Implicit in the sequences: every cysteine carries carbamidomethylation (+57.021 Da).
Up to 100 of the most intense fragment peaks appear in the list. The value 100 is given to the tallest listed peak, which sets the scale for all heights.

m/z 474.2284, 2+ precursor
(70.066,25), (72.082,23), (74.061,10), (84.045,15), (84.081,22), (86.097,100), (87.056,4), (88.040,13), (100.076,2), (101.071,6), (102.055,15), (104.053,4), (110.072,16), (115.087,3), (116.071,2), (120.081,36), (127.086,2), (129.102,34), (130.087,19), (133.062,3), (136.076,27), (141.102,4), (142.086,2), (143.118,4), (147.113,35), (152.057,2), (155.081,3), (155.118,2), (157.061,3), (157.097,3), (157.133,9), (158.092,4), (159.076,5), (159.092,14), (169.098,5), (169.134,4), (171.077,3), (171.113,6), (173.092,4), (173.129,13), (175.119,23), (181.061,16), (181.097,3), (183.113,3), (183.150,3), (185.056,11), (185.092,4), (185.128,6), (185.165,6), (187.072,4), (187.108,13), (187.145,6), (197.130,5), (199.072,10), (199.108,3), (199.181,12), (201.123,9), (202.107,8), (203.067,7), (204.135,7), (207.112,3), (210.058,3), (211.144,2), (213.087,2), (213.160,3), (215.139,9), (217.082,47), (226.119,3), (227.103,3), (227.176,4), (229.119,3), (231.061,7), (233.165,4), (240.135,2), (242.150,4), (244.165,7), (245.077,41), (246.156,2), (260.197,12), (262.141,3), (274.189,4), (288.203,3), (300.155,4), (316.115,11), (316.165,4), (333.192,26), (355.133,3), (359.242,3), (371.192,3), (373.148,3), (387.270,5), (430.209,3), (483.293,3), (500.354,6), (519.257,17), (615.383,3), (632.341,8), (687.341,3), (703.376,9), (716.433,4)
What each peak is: imm. E-18 84.045; imm. K-17 84.081; imm. L/I 86.097; a1 88.040; imm. E 102.055; y1-18 129.102; y1-17 130.087; y1 147.113; imm. W 159.092; a2 217.082; AIG internal 242.150; b2 245.077; IGE internal 300.155; b3 316.115; y2-17 316.165; y2 333.192; EAIG internal 371.192; GEW internal 373.148; y4 519.257; y5 632.341; y6 703.376
Proposed peptide: DEAIGEWK [0.90]
PTMs: none
Explained intensity: 46%
Bond coverage: 5 of 7
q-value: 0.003
Protein: Intermediate filament protein ifa-1 (ifa-1, P90901)
Protein positions: 489-496
Neutral mass: 946.442 Da

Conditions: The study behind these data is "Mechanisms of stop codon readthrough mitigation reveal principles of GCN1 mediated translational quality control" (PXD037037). The study's record names Caenorhabditis elegans and Homo sapiens. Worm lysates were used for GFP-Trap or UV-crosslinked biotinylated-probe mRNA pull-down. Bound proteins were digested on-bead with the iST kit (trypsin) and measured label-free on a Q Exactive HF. The proteins were cleaved with trypsin. Fragmentation: HCD; instrument: Q Exactive HF.